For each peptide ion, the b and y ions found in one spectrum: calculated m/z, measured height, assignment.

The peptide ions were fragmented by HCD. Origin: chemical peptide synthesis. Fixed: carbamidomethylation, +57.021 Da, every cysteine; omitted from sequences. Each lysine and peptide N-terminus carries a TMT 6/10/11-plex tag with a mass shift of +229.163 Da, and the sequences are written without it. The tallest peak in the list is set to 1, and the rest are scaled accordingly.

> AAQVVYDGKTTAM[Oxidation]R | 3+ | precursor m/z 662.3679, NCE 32
175.119 [0.412] (y1)
301.207 [0.235] (b1)
372.244 [0.177] (b2)
500.303 [0.294] (b3)
505.287 [1.000] (y7^2)
562.800 [0.059] (y8^2)
599.371 [0.412] (b4)
693.866 [0.059] (y10^2)
695.908 [0.177] (b9^2)
698.440 [0.294] (b5)
746.432 [0.059] (b10^2)
796.956 [0.118] (b11^2)
832.475 [0.177] (b12^2)
842.948 [0.118] (y13^2)
861.503 [0.118] (b6)
905.992 [0.118] (b13^2)
976.530 [0.647] (b7)

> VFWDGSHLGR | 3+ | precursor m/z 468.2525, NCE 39
175.119 [0.270] (y1)
232.140 [0.460] (y2)
241.645 [0.630] (y4^2)
285.161 [0.110] (y5^2)
313.672 [0.160] (y6^2)
329.239 [0.910] (b1)
345.224 [1.000] (y3)
371.186 [0.010] (y7^2)
464.225 [0.010] (y8^2)
476.307 [0.860] (b2)
482.283 [0.370] (y4)
569.315 [0.140] (y5)
626.337 [0.370] (y6)
662.386 [0.120] (b3)
741.364 [0.210] (y7)
777.413 [0.260] (b4)
834.435 [0.130] (b5)
921.467 [0.070] (b6)
927.443 [0.040] (y8)
1074.512 [0.020] (y9)

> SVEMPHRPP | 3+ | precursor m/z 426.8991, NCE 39
116.071 [0.030] (y1)
213.123 [0.150] (y2)
253.645 [0.180] (y4^2)
302.172 [0.160] (y5^2)
317.202 [0.280] (b1)
369.224 [0.180] (y3)
416.271 [0.580] (b2)
506.283 [0.380] (y4)
545.313 [1.000] (b3)
603.336 [0.460] (y5)
676.354 [0.120] (b4)
734.377 [0.030] (y6)
863.419 [0.010] (y7)

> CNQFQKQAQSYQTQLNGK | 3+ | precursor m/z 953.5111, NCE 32
376.276 [0.240] (y1)
433.297 [0.530] (y2)
504.244 [0.170] (b2)
547.340 [0.830] (y3)
632.302 [0.170] (b3)
632.847 [0.340] (b6^2)
660.424 [0.730] (y4)
696.877 [0.850] (b7^2)
732.395 [0.510] (b8^2)
779.371 [0.260] (b4)
788.483 [0.400] (y5)
796.424 [1.000] (b9^2)
839.940 [0.560] (b10^2)
889.530 [0.730] (y6)
921.472 [1.000] (b11^2)
985.501 [0.680] (b12^2)
1017.589 [0.340] (y7)
1036.025 [0.340] (b13^2)
1100.054 [0.340] (b14^2)
1156.597 [0.310] (b15^2)
1180.652 [0.210] (y8)
1267.684 [0.230] (y9)

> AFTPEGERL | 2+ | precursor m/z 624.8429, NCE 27
132.102 [0.060] (y1)
288.203 [0.450] (y2)
301.207 [0.500] (b1)
448.276 [0.290] (b2)
474.267 [0.810] (y4)
549.323 [0.630] (b3)
559.296 [0.780] (b8^2)
700.362 [0.350] (y6)
775.419 [1.000] (b5)
801.410 [0.170] (y7)
832.440 [0.100] (b6)
948.479 [0.360] (y8)
961.483 [0.360] (b7)